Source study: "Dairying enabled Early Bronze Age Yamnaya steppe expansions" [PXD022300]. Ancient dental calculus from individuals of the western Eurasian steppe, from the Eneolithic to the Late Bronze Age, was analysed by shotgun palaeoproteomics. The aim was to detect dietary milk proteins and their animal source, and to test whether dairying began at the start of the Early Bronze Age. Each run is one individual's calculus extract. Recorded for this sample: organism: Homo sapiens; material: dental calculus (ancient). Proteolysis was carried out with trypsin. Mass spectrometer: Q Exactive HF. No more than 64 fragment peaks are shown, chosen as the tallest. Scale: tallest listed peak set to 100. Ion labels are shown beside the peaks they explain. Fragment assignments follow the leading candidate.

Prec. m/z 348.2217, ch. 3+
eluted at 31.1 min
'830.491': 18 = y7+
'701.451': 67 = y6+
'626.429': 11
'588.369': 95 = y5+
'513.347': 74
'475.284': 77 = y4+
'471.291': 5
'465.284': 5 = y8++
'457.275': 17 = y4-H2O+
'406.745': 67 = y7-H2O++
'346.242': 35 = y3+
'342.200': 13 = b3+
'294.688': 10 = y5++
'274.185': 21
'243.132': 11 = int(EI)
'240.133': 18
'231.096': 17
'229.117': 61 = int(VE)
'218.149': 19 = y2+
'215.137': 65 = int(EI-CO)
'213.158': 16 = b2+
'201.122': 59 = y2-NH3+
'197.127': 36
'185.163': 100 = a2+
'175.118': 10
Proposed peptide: IVEILEKAK
Assignment confidence: possible
Also possible: LVEIIEKAK [possible]
The I/L forms fit the peaks equally well.